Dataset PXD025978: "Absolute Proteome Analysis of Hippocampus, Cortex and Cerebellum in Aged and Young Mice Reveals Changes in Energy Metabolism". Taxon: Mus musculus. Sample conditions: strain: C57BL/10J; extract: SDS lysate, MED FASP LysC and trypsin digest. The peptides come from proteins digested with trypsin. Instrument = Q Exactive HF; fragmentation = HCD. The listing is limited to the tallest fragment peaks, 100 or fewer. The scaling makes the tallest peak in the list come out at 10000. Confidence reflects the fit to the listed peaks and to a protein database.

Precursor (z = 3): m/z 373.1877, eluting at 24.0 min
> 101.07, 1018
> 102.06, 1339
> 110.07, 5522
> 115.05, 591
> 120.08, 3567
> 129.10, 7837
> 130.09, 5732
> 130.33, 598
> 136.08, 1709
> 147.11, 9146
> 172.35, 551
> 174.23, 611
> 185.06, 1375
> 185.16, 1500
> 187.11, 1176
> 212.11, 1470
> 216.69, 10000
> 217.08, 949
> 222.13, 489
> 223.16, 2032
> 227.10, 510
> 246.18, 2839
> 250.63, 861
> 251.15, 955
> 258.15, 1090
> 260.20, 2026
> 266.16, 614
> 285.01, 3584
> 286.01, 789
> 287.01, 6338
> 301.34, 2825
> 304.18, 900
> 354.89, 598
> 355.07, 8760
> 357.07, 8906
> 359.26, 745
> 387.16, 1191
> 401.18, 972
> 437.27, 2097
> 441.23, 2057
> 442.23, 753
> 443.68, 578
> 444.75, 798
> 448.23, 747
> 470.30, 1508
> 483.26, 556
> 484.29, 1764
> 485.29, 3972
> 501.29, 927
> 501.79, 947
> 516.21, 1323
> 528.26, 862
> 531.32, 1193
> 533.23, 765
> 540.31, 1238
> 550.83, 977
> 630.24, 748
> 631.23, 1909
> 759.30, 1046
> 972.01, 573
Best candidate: DDREDQLVK (99%)
Modified residues: none
Monoisotopic mass: 1116.5411 Da
Intensity explained: 28%
Bonds covered: 6 of 8
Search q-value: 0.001
Matched peaks: 147.11 [y1], 246.18 [y2], 359.26 [y3], 387.16 [b3], 516.21 [b4], 631.23 [b5], 759.30 [b6], 129.10 [y1-H2O], 130.09 [y1-NH3], 470.30 [y4-NH3], 101.07 [immonium Q], 102.06 [immonium E]